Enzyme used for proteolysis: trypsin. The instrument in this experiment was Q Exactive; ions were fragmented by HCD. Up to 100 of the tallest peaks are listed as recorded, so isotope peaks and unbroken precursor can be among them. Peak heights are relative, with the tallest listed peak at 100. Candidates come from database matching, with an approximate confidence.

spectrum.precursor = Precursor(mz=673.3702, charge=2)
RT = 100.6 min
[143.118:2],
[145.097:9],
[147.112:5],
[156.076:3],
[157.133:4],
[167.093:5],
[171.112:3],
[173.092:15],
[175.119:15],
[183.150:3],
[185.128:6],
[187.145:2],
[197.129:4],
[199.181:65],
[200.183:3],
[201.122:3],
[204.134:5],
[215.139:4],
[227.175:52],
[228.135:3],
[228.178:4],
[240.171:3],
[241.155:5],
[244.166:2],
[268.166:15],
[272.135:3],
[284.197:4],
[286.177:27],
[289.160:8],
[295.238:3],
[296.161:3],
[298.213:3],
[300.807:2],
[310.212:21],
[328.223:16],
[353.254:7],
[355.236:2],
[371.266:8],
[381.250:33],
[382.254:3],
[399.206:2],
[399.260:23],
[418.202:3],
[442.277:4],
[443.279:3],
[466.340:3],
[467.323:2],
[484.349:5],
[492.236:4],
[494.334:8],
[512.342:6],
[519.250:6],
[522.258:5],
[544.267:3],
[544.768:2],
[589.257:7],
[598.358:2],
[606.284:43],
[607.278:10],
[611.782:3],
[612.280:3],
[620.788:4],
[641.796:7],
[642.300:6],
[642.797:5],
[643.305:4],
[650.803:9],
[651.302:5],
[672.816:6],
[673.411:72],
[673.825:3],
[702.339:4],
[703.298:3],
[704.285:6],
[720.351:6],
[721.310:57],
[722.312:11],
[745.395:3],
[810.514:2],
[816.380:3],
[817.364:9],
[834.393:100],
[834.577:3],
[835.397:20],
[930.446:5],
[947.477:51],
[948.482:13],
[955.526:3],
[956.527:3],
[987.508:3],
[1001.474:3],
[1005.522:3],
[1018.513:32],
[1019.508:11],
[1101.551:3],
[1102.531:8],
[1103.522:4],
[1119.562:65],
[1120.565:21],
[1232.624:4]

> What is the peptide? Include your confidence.
LLTAILDSTERN (confidence 0.99)

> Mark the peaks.
289.160 y2, 418.202 y3, 519.250 y4, 606.284 y5, 721.310 y6, 834.393 y7, 947.477 y8, 1018.513 y9, 1119.562 y10, 227.175 b2, 328.223 b3, 399.260 b4, 512.342 b5, 272.135 y2-NH3, 589.257 y5-NH3, 703.298 y6-H2O, 704.285 y6-NH3, 816.380 y7-H2O, 817.364 y7-NH3, 930.446 y8-NH3, 1001.474 y9-NH3, 1101.551 y10-H2O, 1102.531 y10-NH3, 310.212 b3-H2O, 381.250 b4-H2O, 494.334 b5-H2O, 199.181 a2, 371.266 a4, 484.349 a5, 145.097 internal-TA-CO, 157.133 internal-AI-CO, 173.092 internal-TA, 185.128 internal-AI, 187.145 internal-LT-CO, 197.129 internal-LT-H2O, 215.139 internal-LT, 268.166 internal-LTA-H2O, 286.177 internal-LTA, 298.213 internal-AIL, 200.183 a2 isotope, 228.178 b2 isotope, 382.254 b4-H2O isotope, 722.312 y6 isotope, 835.397 y7 isotope, 948.482 y8 isotope, 1019.508 y9 isotope, 1120.565 y10 isotope